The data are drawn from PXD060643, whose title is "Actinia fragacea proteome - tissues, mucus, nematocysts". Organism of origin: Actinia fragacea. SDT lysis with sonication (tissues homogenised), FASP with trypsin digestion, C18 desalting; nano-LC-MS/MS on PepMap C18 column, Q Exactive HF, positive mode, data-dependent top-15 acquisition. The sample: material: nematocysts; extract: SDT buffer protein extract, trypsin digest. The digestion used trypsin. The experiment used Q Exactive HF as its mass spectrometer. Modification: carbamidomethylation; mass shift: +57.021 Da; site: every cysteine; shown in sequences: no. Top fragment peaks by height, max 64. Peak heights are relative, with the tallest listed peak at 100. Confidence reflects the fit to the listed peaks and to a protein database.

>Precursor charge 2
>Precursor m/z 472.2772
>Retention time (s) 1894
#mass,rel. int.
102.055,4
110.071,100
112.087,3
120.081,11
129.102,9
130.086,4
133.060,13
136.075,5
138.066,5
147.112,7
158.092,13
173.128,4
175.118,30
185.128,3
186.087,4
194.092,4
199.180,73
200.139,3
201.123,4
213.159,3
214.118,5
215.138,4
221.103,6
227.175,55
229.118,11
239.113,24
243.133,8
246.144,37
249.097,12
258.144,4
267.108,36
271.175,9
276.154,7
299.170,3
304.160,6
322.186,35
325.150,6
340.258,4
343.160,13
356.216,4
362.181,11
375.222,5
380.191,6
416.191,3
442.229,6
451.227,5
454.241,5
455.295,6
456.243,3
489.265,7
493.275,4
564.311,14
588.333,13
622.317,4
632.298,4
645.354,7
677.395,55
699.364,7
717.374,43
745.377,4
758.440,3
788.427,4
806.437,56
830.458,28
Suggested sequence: ILEVNVEK [0.99]
Modified residues: none
Explained intensity: 33%
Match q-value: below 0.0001
Source protein: DnaJ homolog subfamily A member 2-like (LOC116301870, A0A6P8IJI2)
Precursor neutral mass: 942.540 Da
Residues whose order the peaks leave open: none
Identified fragments: 102.055 [imm(E)], 129.102 [y1-H2O], 130.086 [y1-NH3], 147.112 [y1], 199.180 [a2], 227.175 [b2], 258.144 [y2-H2O], 276.154 [y2], 325.150 [int EVN-H2O], 343.160 [int EVN], 356.216 [b3], 375.222 [y3], 442.229 [int EVNV], 456.243 [int LEVN], 489.265 [y4], 588.333 [y5], 699.364 [y6-H2O], 717.374 [y6], 830.458 [y7]
Probable second peptide in the scan: HELIEFR/2 at m/z 472.25, with 175.118 [y1], 267.108 [b2], 322.186 [y2], 380.191 [b3], 451.227 [y3], 493.275 [b4], 564.311 [y4], 622.317 [b5], 677.395 [y5], 806.437 [y6]